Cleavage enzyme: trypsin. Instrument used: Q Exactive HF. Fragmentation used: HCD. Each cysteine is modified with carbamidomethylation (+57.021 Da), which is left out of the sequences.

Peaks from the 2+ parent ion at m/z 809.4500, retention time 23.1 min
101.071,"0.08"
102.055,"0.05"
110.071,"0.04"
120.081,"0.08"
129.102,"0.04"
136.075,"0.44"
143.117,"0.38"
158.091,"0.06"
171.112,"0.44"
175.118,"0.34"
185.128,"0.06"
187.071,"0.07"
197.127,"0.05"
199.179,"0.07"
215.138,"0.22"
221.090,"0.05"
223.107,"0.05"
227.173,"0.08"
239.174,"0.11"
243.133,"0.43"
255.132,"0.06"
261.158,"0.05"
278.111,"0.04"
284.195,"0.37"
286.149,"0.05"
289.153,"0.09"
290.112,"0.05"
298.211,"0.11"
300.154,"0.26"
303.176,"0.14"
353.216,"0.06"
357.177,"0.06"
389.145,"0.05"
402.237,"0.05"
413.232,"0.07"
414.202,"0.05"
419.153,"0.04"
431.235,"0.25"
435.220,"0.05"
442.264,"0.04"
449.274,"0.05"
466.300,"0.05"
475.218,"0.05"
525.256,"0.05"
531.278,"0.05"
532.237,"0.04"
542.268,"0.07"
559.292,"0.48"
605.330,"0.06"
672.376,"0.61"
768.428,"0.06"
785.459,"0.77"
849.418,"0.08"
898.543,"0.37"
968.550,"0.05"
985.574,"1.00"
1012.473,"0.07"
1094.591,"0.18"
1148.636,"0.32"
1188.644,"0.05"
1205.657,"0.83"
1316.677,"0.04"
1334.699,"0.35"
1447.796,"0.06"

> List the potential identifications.
* GLLEGYSILLQQQR: confident

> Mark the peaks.
101.071 [Imm-Q] | 102.055 [Imm-E] | 136.075 [Imm-Y] | 143.117 [a2+] | 158.091 [y1-NH3+] | 171.112 [b2+] | 175.118 [y1+] | 187.071 [internal EG] | 199.179 [internal LL-CO] | 215.138 [internal LE-CO] | 221.090 [internal GY] | 227.173 [internal LL] | 243.133 [internal LE] | 284.195 [b3+] | 286.149 [y2-NH3+] | 300.154 [internal LEG] | 303.176 [y2+] | 431.235 [y3+] | 542.268 [y4-NH3+] | 559.292 [y4+] | 672.376 [y5+] | 768.428 [y6-NH3+] | 785.459 [y6+] | 898.543 [y7+] | 968.550 [y8-NH3+] | 985.574 [y8+] | 1148.636 [y9+] | 1205.657 [y10+] | 1334.699 [y11+]

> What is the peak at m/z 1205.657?
It is y10+ at m/z 1205.657: the last 10 residues (GYSILLQQQR), charge 1+.

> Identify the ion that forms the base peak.
The ion y8+ gives the peak at m/z 985.574; it corresponds to the last 8 residues (SILLQQQR), charge 1+.